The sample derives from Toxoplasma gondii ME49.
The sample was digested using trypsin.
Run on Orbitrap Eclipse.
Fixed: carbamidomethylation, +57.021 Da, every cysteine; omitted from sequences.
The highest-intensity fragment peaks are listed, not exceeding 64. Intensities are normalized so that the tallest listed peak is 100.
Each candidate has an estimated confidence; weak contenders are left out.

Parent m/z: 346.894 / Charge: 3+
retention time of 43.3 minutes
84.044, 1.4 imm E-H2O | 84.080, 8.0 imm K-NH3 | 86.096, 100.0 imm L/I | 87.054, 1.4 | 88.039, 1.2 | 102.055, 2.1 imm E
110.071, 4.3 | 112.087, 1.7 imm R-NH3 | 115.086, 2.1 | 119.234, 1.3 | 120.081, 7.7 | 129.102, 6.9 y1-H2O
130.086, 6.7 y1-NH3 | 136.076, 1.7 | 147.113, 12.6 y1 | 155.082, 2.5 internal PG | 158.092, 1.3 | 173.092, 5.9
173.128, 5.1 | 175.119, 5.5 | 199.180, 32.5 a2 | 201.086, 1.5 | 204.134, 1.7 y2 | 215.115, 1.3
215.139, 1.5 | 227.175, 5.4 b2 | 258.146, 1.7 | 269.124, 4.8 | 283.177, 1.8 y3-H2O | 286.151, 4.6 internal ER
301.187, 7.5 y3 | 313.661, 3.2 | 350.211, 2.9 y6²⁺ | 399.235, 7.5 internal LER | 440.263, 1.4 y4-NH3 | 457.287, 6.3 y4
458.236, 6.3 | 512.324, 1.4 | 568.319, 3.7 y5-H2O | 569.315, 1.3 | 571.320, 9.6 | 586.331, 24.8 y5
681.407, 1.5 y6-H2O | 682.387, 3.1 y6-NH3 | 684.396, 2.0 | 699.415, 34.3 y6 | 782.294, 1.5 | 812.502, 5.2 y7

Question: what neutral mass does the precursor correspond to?
1037.660 Da, calculated as (m/z − 1.00728) × 3.

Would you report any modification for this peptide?
No, nothing to report.

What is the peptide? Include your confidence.
LLLLERPGK, 99%

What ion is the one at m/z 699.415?
Ion y6 is the peak at m/z 699.415: the last 6 residues (LERPGK), charge 1+.

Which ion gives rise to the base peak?
It is imm L/I at m/z 86.096: the immonium ion of leucine or isoleucine.

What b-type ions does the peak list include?
b2.

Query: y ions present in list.
y1, y2, y3, y4, y5, y6 and y7.